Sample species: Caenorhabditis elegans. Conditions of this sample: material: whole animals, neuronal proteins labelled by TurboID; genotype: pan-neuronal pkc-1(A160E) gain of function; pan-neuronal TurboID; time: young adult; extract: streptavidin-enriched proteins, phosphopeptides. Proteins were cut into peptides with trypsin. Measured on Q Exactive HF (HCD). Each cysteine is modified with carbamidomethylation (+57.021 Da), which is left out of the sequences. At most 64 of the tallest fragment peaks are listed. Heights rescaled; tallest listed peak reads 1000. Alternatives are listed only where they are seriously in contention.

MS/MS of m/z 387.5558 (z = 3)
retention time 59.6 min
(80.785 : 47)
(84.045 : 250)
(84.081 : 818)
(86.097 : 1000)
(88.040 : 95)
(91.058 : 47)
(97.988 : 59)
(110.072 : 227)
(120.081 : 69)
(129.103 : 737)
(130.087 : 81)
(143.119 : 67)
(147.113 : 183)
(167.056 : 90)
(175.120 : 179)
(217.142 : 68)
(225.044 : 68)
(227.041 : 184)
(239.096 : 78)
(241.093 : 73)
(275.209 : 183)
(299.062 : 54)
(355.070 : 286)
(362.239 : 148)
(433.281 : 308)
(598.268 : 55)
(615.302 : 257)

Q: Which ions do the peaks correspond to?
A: [(86.097, "Imm-L/I"), (84.081, "Imm-K-NH3"), (129.103, "y1-H2O"), (433.281, "y4"), (615.302, "b5"), (84.045, "Imm-E-H2O"), (275.209, "y2"), (147.113, "y1"), (362.239, "y3"), (88.040, "Imm-D"), (130.087, "y1-NH3"), (217.142, "y4^2"), (598.268, "b5-NH3")]

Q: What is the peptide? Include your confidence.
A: {"KLEEDLASKK": "secure"}

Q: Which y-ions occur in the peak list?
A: y1, y2, y3 and y4.

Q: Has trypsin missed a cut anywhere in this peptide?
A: missed=2; after K1 and K9.